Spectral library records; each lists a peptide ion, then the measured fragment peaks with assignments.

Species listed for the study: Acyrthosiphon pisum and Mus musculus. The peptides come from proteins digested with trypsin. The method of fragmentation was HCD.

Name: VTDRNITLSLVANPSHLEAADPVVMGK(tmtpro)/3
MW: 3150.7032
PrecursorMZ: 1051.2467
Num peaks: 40
110.071 65 imm(H)
230.170 9
251.150 7 internal HL
451.320 14 y(1)
508.342 41 y(2)
637.294 9
639.383 50 y(3)
738.451 33 y(4)
780.455 8
821.380 16
845.966 10
850.958 11 b(16)-H2O++
851.459 15 b(16)-H2O++ iso1
859.964 12 b(16)++
860.465 16 b(16)++ iso1
913.512 10 b(8)
916.504 11 b(17)++
917.007 16 b(17)++ iso1
934.572 100 y(6)
981.027 23 b(18)++
981.529 35 b(18)++ iso1
1000.544 11 b(9)
1016.547 11 b(19)++
1017.047 21 b(19)++ iso1
1049.601 19 y(7)
1085.634 8 a(10)
1101.072 7 b(21)-NH3++
1109.578 21 b(21)++
1110.079 46 b(21)++ iso1
1113.628 20 b(10)
1120.637 14 y(8)
1184.702 11 a(11)
1191.675 12 y(9)
1212.697 21 b(11)
1283.734 21 b(12)
1320.716 11 y(10)
1369.781 9 a(13)
1397.776 50 b(13)
1581.861 14 b(15)
1582.864 15 b(15) iso1
Match confidence: 0.99

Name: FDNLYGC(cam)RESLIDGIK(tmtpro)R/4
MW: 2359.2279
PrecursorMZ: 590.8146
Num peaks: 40
110.071 8
120.081 100 imm(F)
136.076 5 imm(Y)
175.119 8 y(1)
191.118 3
200.139 4
217.097 8
230.077 4 internal DN
235.108 9 a(2)
263.103 10 b(2)
287.658 3
377.146 5 b(3)
389.267 19 y(4)++
451.320 3
560.315 3
569.988 6 y(12)+++
603.379 3 y(8)++
620.405 9
624.343 11 y(13)+++
662.038 4 y(14)+++
700.052 10 y(15)+++
732.720 3
738.394 9 y(16)+++
742.384 3
776.418 4
845.965 3 y(12)-NH3++
857.449 5
857.950 8
914.492 3
962.504 3
963.001 4
971.013 6
971.513 11
1020.015 3
1020.515 5
1028.527 4
1029.027 9
1094.495 5
1321.621 5
1436.647 3
Match confidence: 0.99

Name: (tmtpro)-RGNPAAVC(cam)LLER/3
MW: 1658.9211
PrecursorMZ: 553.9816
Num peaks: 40
110.071 7
112.087 8 imm(R-NH3)
136.076 27
158.092 8 y(1)-NH3
175.119 55 y(1)
178.053 8
205.097 12
210.025 10
233.092 10
235.144 8
251.103 8
304.165 11 y(2)
332.161 6
386.741 10
400.739 10 b(5)++
432.203 6
436.257 16 b(6)++
465.245 15
485.792 19 b(7)++
520.302 11
530.330 9 y(4)
551.809 11
565.807 36 b(8)++
578.330 11
615.354 37 b(3)-NH3
622.349 15 b(9)++
649.367 11
690.360 27 y(5)
743.394 15
749.900 18
751.906 81
752.406 100
765.904 14
766.404 18
789.429 20 y(6)
860.466 38 y(7)
884.429 8
931.503 12 y(8)
1028.556 29 y(9)
1199.621 17 y(11)
Match confidence: 0.99